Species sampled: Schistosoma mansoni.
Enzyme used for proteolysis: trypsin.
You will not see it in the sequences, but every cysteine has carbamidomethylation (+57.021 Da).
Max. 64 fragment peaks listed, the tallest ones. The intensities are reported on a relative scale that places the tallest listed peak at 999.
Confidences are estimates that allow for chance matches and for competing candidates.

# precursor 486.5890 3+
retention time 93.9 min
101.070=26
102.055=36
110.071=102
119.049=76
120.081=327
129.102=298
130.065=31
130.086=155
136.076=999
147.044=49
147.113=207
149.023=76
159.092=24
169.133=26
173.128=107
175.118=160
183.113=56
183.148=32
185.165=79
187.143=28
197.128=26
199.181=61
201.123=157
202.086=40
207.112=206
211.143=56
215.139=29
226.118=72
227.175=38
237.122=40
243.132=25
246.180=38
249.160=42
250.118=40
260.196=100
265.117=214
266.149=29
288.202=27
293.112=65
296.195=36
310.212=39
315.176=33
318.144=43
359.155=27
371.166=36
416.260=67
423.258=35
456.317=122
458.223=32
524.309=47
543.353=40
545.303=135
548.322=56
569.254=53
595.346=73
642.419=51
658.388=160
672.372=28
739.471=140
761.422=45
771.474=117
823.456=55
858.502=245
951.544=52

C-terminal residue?
Lysine, K.

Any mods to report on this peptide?
No modification to report.

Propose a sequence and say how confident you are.
YEVDKDIATYIK
Conf.: secure, 99%

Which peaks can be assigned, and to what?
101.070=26 [?]
102.055=36 [imm E]
110.071=102 [?]
119.049=76 [?]
120.081=327 [?]
129.102=298 [y1-H2O]
130.065=31 [?]
130.086=155 [y1-NH3]
136.076=999 [imm Y]
147.044=49 [?]
147.113=207 [y1]
149.023=76 [?]
159.092=24 [?]
169.133=26 [?]
173.128=107 [?]
175.118=160 [?]
183.113=56 [?]
183.148=32 [?]
185.165=79 [?]
187.143=28 [?]
197.128=26 [?]
199.181=61 [?]
201.123=157 [?]
202.086=40 [?]
207.112=206 [?]
211.143=56 [?]
215.139=29 [?]
226.118=72 [?]
227.175=38 [?]
237.122=40 [?]
243.132=25 [?]
246.180=38 [?]
249.160=42 [?]
250.118=40 [?]
260.196=100 [y2]
265.117=214 [a2]
266.149=29 [?]
288.202=27 [?]
293.112=65 [b2]
296.195=36 [?]
310.212=39 [?]
315.176=33 [?]
318.144=43 [?]
359.155=27 [internal DKD]
371.166=36 [?]
416.260=67 [?]
423.258=35 [y3]
456.317=122 [?]
458.223=32 [internal VDKD]
524.309=47 [y4]
543.353=40 [?]
545.303=135 [?]
548.322=56 [?]
569.254=53 [?]
595.346=73 [y5]
642.419=51 [?]
658.388=160 [?]
672.372=28 [?]
739.471=140 [?]
761.422=45 [?]
771.474=117 [?]
823.456=55 [y7]
858.502=245 [?]
951.544=52 [y8]

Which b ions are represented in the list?
b2.

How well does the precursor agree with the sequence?
The calculated value is m/z 486.5889, and the resulting error is +0.1 ppm.

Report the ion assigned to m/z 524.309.
Identity of m/z 524.309: y4 - the last 4 residues (TYIK), charge 1+.